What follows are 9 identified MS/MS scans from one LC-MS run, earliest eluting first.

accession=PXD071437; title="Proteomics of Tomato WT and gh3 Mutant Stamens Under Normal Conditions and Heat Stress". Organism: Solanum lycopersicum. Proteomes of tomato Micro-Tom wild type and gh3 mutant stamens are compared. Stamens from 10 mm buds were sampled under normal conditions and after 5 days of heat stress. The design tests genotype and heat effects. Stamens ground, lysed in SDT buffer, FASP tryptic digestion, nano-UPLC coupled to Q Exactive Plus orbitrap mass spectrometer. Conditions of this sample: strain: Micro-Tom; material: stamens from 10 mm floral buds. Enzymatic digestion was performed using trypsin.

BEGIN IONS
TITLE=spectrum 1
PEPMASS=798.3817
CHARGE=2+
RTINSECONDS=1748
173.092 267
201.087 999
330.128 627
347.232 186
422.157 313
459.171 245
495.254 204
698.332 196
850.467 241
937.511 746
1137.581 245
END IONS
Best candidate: AEEEAESGGLKGYQK
P(correct): 90%
Calculated monoisotopic mass: 1594.7475 Da
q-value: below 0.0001
Measured neutral mass: 1594.749 Da
Matched peaks: 173.092 [a2], 201.087 [b2], 330.128 [b3], 459.171 [b4], 495.254 [y4], 698.332 [y13++], 850.467 [y8], 937.511 [y9], 1137.581 [y11]

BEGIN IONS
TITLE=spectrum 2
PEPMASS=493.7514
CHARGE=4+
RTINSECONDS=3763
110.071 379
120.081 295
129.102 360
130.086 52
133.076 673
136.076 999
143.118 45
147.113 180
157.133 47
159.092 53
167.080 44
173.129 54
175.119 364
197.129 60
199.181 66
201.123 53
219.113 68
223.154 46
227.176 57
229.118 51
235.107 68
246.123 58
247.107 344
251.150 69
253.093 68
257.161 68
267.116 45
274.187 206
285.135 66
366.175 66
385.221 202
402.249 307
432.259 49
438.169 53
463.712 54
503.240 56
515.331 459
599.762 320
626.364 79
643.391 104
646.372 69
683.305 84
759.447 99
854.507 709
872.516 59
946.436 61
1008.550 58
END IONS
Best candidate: QYYMQHIHDLQLQVR
P(correct): 90%
Calculated monoisotopic mass: 1970.9785 Da
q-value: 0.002
Measured neutral mass: 1970.976 Da
Matched peaks: 110.071 [imm(H)], 136.076 [imm(Y)], 175.119 [y1], 201.123 [DL-CO internal], 223.154 [HI-CO internal], 229.118 [DL internal], 251.150 [HI internal], 253.093 [HD internal], 257.161 [y2-NH3], 274.187 [y2], 366.175 [IHD internal], 385.221 [y3-NH3], 402.249 [y3], 438.169 [b3-NH3], 503.240 [HIHD internal], 515.331 [y4], 599.762 [b9-H2O++], 626.364 [y5-NH3], 643.391 [y5], 946.436 [b7-H2O], 1008.550 [y8]

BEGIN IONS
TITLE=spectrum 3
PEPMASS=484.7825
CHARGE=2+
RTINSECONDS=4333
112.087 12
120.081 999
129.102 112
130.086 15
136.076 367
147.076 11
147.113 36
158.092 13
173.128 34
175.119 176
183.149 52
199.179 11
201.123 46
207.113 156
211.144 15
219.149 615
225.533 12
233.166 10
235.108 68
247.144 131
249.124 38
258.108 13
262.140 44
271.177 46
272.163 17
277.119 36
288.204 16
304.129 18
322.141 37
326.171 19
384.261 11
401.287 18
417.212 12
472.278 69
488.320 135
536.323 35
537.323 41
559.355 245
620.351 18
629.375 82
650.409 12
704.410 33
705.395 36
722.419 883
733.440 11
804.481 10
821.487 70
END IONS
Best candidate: FVYASLLR
P(correct): 99%
Calculated monoisotopic mass: 967.5491 Da
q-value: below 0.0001
Measured neutral mass: 967.550 Da
Matched peaks: 112.087 [imm(R-NH3)], 120.081 [imm(F)], 136.076 [imm(Y)], 158.092 [y1-NH3], 173.128 [SL-CO internal], 175.119 [y1], 201.123 [SL internal], 207.113 [YA-CO internal], 219.149 [a2], 235.108 [YA internal], 247.144 [b2], 271.177 [y2-NH3], 288.204 [y2], 304.129 [YAS-H2O internal], 322.141 [YAS internal], 384.261 [y3-NH3], 401.287 [y3], 488.320 [y4], 559.355 [y5], 704.410 [y6-H2O], 705.395 [y6-NH3], 722.419 [y6], 821.487 [y7]

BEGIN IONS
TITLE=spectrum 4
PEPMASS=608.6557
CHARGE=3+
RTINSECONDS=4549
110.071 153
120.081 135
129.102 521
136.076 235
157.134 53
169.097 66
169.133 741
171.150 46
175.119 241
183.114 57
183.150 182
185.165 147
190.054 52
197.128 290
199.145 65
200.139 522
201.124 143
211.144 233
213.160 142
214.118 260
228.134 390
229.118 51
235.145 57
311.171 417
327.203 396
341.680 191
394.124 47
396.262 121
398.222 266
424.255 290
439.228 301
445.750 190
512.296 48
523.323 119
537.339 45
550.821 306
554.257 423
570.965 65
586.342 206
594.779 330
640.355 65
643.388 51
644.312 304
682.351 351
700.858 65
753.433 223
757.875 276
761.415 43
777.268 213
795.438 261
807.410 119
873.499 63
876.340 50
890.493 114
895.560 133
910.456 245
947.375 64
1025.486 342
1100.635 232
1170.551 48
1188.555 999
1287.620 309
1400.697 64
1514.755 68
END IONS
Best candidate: IPVNLVYDDIKDTYR
P(correct): 99%
Calculated monoisotopic mass: 1822.9465 Da
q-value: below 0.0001
Measured neutral mass: 1822.945 Da
Matched peaks: 136.076 [imm(Y)], 169.133 [PV-CO internal], 175.119 [y1], 183.150 [a2], 185.165 [LV-CO internal], 197.128 [PV internal], 200.139 [NL-CO internal], 201.124 [DI-CO internal], 211.144 [b2], 213.160 [LV internal], 214.118 [VN internal], 228.134 [NL internal], 229.118 [DI internal], 311.171 [PVN internal], 327.203 [VNL internal], 341.680 [y5++], 394.124 [YDD internal], 396.262 [a4], 398.222 [y6++], 424.255 [b4], 439.228 [y3], 523.323 [PVNLV internal], 537.339 [b5], 554.257 [y4], 570.965 [y14+++], 594.779 [y9++], 644.312 [y10++], 682.351 [y5], 700.858 [y11++], 757.875 [y12++], 795.438 [y6], 807.410 [y13++], 910.456 [y7], 1025.486 [y8], 1170.551 [y9-H2O], 1188.555 [y9], 1287.620 [y10], 1400.697 [y11], 1514.755 [y12]

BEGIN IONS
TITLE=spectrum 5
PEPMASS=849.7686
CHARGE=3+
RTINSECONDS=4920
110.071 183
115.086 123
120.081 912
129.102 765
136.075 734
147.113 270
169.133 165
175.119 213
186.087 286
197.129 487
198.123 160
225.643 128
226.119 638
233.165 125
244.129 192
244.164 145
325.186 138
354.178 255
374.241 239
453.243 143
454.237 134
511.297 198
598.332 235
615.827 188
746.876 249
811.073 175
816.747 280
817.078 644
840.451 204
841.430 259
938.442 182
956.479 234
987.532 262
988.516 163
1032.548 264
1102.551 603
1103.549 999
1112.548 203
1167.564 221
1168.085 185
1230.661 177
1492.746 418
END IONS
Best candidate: VPQQQFDLVFDKDFELSHNLK
P(correct): 99%
Calculated monoisotopic mass: 2546.2805 Da
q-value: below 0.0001
Measured neutral mass: 2546.284 Da
Matched peaks: 110.071 [imm(H)], 120.081 [imm(F)], 129.102 [y1-H2O], 147.113 [y1], 169.133 [a2], 197.129 [b2], 198.123 [PQ-CO internal], 226.119 [PQ internal], 244.129 [DK internal], 325.186 [b3], 354.178 [PQQ internal], 374.241 [y3], 453.243 [b4], 511.297 [y4], 598.332 [y5], 615.827 [y10++], 746.876 [y12++], 816.747 [y20+++], 817.078 [y20+++ iso1], 840.451 [y7], 956.479 [b8], 987.532 [y8], 1102.551 [y9], 1103.549 [y18-NH3++], 1167.564 [y19-NH3++], 1230.661 [y10], 1492.746 [y12]

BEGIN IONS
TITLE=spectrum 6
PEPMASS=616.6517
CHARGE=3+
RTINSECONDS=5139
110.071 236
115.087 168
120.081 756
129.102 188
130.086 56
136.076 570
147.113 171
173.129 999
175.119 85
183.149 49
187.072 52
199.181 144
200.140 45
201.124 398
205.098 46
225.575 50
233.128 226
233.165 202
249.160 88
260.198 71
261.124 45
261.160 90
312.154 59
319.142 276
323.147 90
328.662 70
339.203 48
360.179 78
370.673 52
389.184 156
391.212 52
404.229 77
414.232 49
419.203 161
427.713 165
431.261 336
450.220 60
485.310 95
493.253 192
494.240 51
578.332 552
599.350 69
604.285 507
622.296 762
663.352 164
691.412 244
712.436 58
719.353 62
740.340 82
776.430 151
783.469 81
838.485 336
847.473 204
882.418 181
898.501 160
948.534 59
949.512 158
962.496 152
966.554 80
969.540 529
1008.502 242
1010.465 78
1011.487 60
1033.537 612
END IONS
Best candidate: EGIHGQPYQFLFGNLK
P(correct): 99%
Calculated monoisotopic mass: 1846.9366 Da
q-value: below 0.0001
Measured neutral mass: 1846.933 Da
Matched peaks: 110.071 [imm(H)], 120.081 [imm(F)], 129.102 [y1-H2O], 130.086 [y1-NH3], 136.076 [imm(Y)], 147.113 [y1], 187.072 [b2], 205.098 [FG internal], 233.128 [PY-CO internal], 233.165 [FL-CO internal], 260.198 [y2], 261.124 [PY internal], 261.160 [FL internal], 319.142 [FGN internal], 323.147 [HGQ internal], 360.179 [b7++], 389.184 [QPY internal], 414.232 [y4-NH3], 419.203 [b4-H2O], 431.261 [y4], 494.240 [b5], 578.332 [y5], 604.285 [b6-H2O], 622.296 [b6], 691.412 [y6], 719.353 [b7], 838.485 [y7], 882.418 [b8], 949.512 [y8-NH3], 966.554 [y8], 1010.465 [b9]

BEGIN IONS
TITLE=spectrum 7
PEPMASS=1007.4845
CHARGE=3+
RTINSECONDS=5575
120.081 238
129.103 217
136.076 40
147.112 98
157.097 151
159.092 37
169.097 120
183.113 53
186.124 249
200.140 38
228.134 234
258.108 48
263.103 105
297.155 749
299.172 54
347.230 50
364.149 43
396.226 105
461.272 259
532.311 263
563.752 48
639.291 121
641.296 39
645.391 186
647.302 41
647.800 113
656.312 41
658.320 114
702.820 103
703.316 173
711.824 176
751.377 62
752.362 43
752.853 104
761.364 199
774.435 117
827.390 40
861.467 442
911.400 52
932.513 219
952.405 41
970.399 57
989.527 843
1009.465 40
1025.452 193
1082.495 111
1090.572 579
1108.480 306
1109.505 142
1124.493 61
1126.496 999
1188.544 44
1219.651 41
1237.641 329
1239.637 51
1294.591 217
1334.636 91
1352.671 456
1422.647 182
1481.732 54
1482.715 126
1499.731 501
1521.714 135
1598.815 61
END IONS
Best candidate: GVAADLSHC(cam)NTPAQVFDFTGASELANSLK
P(correct): 99%
Calculated monoisotopic mass: 3019.4345 Da
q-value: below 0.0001
Measured neutral mass: 3019.432 Da
Matched peaks: 120.081 [imm(F)], 129.103 [a2], 147.112 [y1], 157.097 [b2], 169.097 [PA internal], 200.140 [a3], 228.134 [b3], 258.108 [AAD internal], 263.103 [FD internal], 297.155 [PAQ internal], 299.172 [b4], 347.230 [y3], 364.149 [DFT internal], 396.226 [PAQV internal], 461.272 [y4], 532.311 [y5], 563.752 [b11++], 639.291 [b13-NH3++], 645.391 [y6], 647.800 [b13++], 658.320 [PAQVFD internal], 702.820 [b14-H2O++], 703.316 [b14-NH3++], 711.824 [b14++], 751.377 [b8], 752.362 [b15-H2O++], 752.853 [b15-NH3++], 761.364 [b15++], 774.435 [y7], 861.467 [y8], 911.400 [b9], 932.513 [y9], 989.527 [y10], 1025.452 [b10], 1090.572 [y11], 1108.480 [b11-H2O], 1126.496 [b11], 1188.544 [b23++], 1219.651 [y12-H2O], 1237.641 [y12], 1294.591 [b13], 1352.671 [y13], 1422.647 [b14], 1481.732 [y14-H2O], 1482.715 [y14-NH3], 1499.731 [y14], 1521.714 [b15], 1598.815 [y15]

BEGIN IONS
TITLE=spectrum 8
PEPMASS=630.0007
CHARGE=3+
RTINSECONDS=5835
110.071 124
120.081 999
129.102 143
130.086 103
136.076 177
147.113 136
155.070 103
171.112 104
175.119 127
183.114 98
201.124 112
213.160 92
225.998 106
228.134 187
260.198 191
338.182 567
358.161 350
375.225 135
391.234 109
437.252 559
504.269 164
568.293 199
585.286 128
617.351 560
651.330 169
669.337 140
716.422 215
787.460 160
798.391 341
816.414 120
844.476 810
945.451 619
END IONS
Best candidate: SIHVMTFEVGAVLEDIK
P(correct): 99%
Calculated monoisotopic mass: 1886.9812 Da
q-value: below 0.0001
Measured neutral mass: 1886.980 Da
Matched peaks: 110.071 [imm(H)], 120.081 [imm(F)], 129.102 [y1-H2O], 130.086 [y1-NH3], 147.113 [y1], 171.112 [AV internal], 183.114 [b2-H2O], 201.124 [b2], 213.160 [VL internal], 228.134 [VGA internal], 260.198 [y2], 338.182 [b3], 358.161 [LED internal], 375.225 [y3], 437.252 [b4], 504.269 [y4], 568.293 [b5], 617.351 [y5], 651.330 [b6-H2O], 669.337 [b6], 716.422 [y6], 787.460 [y7], 798.391 [b7-H2O], 816.414 [b7], 844.476 [y8], 945.451 [b8]

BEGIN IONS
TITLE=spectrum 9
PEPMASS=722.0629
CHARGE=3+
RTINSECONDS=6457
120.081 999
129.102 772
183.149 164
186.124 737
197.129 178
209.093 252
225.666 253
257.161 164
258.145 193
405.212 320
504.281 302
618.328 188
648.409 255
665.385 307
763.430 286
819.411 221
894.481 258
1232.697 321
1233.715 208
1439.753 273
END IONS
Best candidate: EPITVGKPSTFLMDFLLQK
P(correct): 90%
Calculated monoisotopic mass: 2163.1650 Da
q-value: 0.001
Measured neutral mass: 2163.167 Da
Matched peaks: 120.081 [imm(F)], 129.102 [y1-H2O], 186.124 [GK internal], 209.093 [b2-H2O], 257.161 [y2-H2O], 258.145 [y2-NH3], 504.281 [y8++], 648.409 [y5], 763.430 [y6], 1439.753 [y12]